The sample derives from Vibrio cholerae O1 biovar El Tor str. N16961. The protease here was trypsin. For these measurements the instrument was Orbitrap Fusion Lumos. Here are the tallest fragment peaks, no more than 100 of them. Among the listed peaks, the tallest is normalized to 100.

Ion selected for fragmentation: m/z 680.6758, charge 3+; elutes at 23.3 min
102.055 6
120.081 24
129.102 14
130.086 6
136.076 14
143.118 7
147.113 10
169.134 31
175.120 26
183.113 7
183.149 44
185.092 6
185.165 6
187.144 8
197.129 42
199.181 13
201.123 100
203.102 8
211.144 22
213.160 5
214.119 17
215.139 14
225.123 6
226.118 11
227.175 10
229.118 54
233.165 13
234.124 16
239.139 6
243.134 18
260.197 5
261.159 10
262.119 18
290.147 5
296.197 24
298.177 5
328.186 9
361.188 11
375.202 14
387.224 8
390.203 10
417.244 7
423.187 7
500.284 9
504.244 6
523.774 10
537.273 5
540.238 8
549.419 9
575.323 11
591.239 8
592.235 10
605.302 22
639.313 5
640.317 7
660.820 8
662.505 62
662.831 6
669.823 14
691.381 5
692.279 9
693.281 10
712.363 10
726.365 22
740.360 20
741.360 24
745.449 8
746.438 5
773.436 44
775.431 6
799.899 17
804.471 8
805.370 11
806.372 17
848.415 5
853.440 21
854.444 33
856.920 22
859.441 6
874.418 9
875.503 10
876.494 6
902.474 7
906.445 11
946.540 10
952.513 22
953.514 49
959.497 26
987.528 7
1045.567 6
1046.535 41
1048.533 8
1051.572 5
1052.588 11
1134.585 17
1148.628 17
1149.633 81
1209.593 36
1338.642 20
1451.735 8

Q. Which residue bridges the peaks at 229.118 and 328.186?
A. For a gap of 99.068, the match is valine (V), with residue mass 99.068.

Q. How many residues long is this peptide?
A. A total of 17 residues.

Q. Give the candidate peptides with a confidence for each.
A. DLVNFLEYSGEPMKLER
Estimated probability: 0.99
Competing matches: -

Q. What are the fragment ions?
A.
y1 175.120
y3 417.244
y6 773.436
y6 2+ 387.224
y7 902.474
y8 959.497
y9 1046.535
y9 2+ 523.774
y10 1209.593
y10 2+ 605.302
y11 1338.642
y11 2+ 669.823
y12 1451.735
y12 2+ 726.365
y13 2+ 799.899
y14 2+ 856.920
y15 2+ 906.445
b2 229.118
b3 328.186
y11-H2O 2+ 660.820
y14-NH3 2+ 848.415
a2 201.123
int(VNF) 361.188
int(NFL) 375.202
int(FLE) 390.203
int(NFLE) 504.244
imm. E 102.055
imm. F 120.081
imm. Y 136.076

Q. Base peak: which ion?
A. The m/z 201.123 peak is a2, meaning the first 2 residues (DL), charge 1+, minus CO.

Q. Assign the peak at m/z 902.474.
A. That peak, m/z 902.474, is y7: the last 7 residues (EPMKLER), charge 1+.

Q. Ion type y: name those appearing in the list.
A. y1, y3, y6, y7, y8, y9, y10, y11, y12, y13, y14 and y15.